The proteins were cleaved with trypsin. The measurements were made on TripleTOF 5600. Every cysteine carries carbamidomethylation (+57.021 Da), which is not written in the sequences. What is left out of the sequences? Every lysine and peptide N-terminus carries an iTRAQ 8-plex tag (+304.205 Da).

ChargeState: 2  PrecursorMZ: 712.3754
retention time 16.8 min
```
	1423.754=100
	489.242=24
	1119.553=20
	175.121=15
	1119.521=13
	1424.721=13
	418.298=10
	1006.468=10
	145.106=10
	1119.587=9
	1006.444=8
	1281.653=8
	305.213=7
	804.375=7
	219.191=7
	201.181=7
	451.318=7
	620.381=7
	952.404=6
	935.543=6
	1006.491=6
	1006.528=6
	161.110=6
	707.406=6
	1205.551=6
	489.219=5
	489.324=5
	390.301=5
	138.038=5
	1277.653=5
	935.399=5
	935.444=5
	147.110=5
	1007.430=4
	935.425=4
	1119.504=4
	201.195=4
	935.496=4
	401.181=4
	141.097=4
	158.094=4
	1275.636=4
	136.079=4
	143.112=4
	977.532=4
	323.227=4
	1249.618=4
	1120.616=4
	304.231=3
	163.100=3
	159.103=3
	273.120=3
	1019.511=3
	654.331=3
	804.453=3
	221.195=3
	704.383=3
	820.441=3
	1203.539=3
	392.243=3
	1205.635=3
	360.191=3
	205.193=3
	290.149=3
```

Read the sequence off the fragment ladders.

Precursor neutral mass is 1422.736 Da (m/z 712.3754, charge state 2+).

y ladder (C-terminus first), start = water + proton (19.018):
y1 175.121: +156.103 = R
y2 290.149: +115.028 = D
y4 489.242: +199.093 = a mass that would fit A + Q
y(n) 804.375: +315.133 = a mass that would fit E + W
y(n) 935.425: +131.050 = M
y(n) 1006.468: +71.043 = A
Difference between MH+ and the last y ion: 417.28 = L/I with the terminal +304.21

b series, reading in from the N-terminus, initial value a proton (1.007):
b1 418.298: +417.291 = L/I with the terminal +304.21
b2 489.324: +71.026 = A
b3 620.381: +131.057 = M
b4 707.406: +87.025 = S

The complement of y 489.242 lies 228.10 from b 707.406: a mass that would fit D + L/I, or E + V, or M + P, or N + N

Combined: LAMS[gap 228.10][gap 199.093]DR. These steps give only the mass of each gap. L stands for leucine or isoleucine, which have the same mass.

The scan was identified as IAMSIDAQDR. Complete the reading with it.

ID weighs 228.111, for the gap of 228.10.
AQ weighs 199.096, for the gap of 199.093.
Total: 1422.744 Da calculated, 1422.736 Da from the precursor.

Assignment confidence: 0.99
Fragment matches: 158.094 is y1-NH3 | 175.121 is y1 | 273.120 is y2-NH3 | 290.149 is y2 | 305.213 is tag ion | 390.301 is a1 | 401.181 is y3-NH3 | 418.298 is b1 | 489.242 is y4 | 489.324 is b2 | 620.381 is b3 | 707.406 is b4 | 804.375 is y7 | 935.425 is y8 | 1006.468 is y9 | 1249.618 is b9 | 1423.754 is parent